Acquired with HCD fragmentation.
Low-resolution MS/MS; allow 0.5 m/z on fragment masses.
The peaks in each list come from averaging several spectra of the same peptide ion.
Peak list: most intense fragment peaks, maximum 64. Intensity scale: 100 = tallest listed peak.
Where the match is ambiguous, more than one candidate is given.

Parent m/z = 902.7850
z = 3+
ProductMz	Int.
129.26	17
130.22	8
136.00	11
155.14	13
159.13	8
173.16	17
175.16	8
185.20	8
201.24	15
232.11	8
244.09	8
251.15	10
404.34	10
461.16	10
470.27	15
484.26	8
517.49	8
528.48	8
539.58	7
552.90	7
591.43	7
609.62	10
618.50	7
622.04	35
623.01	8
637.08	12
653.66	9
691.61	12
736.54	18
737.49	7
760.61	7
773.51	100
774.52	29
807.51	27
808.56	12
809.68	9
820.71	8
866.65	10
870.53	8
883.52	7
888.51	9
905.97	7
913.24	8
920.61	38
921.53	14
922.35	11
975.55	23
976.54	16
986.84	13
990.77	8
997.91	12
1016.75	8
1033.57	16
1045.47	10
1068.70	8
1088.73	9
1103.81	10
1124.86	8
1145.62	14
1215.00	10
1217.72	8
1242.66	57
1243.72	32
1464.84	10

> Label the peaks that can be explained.
175.16 [y1 +R] | 773.51 [y7] | 888.51 [y8 +D] | 975.55 [y9 +S] | 1088.73 [y10 +I] | 1145.62 [y11 +G] | 1242.66 [y12 +P] | 622.04 [y12^2] | 251.15 [b2 +LH] | 807.51 [b8] | 404.34 [b8^2] | 920.61 [b9 +L] | 461.16 [b9^2] | 1033.57 [b10 +I] | 517.49 [b10^2] | 618.50 [b12^2 +SD] | 1464.84 [b15 +AGT] | 866.65 [b18^2 +PGI] | 470.27 [y4-H2O] | 870.53 [y8-H2O] | 1217.72 [b12-H2O] | 736.54 [b7 or y15^2] | 774.52 [y7 13C] | 808.56 [b8 13C] | 921.53 [b9 13C] | 976.54 [y9 13C] | 1243.72 [y12 13C]

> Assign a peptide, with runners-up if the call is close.
LHEGEAVALISDAGTPGISDPGMELAR (confidence 0.99)

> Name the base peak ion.
The ion y7 gives the peak at m/z 773.51; it corresponds to the last 7 residues (PGMELAR), charge 1+.

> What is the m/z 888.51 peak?
m/z 888.51 corresponds to y8, i.e. the last 8 residues (DPGMELAR), charge 1+.